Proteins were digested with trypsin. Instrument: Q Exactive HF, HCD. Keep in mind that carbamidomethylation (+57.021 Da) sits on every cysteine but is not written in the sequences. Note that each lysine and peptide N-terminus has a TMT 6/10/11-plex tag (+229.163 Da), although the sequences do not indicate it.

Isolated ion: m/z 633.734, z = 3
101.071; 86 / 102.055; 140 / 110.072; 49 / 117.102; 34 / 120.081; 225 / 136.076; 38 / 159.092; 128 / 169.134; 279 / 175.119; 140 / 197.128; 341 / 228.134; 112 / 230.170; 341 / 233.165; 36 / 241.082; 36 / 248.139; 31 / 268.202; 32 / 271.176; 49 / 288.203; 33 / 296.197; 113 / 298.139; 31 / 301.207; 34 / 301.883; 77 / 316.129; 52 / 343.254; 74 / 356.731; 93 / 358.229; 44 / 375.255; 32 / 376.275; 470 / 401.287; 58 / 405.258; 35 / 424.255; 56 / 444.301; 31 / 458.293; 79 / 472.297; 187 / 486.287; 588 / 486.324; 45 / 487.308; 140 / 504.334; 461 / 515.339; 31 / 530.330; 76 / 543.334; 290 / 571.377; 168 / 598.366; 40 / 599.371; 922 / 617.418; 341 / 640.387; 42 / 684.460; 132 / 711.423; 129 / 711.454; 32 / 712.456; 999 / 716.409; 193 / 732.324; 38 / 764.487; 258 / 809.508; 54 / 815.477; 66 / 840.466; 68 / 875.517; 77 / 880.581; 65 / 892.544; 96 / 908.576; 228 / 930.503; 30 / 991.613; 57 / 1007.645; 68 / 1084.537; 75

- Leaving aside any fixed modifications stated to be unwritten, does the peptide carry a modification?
  No modifications to list.

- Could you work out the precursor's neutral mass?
  It is 1898.180 Da, since (m/z − 1.00728) × 3 gives that value.

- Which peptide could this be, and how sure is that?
  AGQLLPVVQFLQK
Assignment confidence: 99%

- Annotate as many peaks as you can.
  immonium Q (101.071), immonium F (120.081), internal PV-28 (169.134), internal PV (197.128), internal VQ (228.134), cleaved tag (230.170), internal PVV (296.197), b1 (301.207), b2 (358.229), y1 (376.275), internal PVVQ (424.255), a3 (458.293), b3 (486.287), y2-18 (486.324), y2-17 (487.308), y2 (504.334), a4 (571.377), b4 (599.371), y3 (617.418), a5 (684.460), b5 (712.456), y4 (764.487), b6 (809.508), y5-17 (875.517), a7 (880.581), y5 (892.544), b7 (908.576), y6 (991.613), b8 (1007.645)

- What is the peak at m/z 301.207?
  The peak at m/z 301.207 comes from b1, that is, the first residue (A), charge 1+.